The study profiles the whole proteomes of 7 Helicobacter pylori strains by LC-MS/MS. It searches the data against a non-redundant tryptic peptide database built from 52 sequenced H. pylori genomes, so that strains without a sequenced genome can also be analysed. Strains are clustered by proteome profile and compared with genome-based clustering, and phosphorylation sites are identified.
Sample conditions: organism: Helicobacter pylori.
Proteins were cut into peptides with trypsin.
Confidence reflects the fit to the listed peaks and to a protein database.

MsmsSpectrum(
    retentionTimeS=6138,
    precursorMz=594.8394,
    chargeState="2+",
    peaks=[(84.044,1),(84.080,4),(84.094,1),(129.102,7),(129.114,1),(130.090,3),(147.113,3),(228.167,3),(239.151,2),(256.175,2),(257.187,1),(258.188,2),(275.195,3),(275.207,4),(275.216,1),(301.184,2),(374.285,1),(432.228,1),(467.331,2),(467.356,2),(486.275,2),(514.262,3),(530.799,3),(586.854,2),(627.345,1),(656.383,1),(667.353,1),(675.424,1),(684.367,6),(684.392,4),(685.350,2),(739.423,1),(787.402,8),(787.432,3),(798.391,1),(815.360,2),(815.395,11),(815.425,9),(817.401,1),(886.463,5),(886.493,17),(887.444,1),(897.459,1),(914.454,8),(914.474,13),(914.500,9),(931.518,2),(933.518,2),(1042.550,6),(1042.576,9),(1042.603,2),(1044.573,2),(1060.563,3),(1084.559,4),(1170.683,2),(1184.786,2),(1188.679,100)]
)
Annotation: y1 +K (147.11), y2 +K (275.21), y6 (675.42), y8 +EE (933.52), b2 +VR (256.18), b4 +EE (514.26), b5 +L (627.35), b6 +G (684.37), b7 +M (815.40), b8 +V (914.47), b9 +K (1042.58), y1-H2O (129.10), y1-NH3 (130.09), y2-NH3 (258.19), y7-NH3 (787.43), b2-NH3 (239.15), b6-NH3 (667.35), b7-NH3 (798.39), b8-NH3 (897.46), a7 (787.40), a8 (886.49), precursor (1188.68), immonium E-H2O (84.04), immonium K-NH3 (84.08), immonium R (129.11)
Best hit: VREELGMVKK (0.99)
Chemical formula: C51H93N15O15S | Precursor mass error: -4.5 ppm | Bonds covered: 7 of 9 | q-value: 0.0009 | Taxon: Helicobacter pylori | Measured neutral mass: 1187.664 Da | Residues the ladder does not order: V1-R2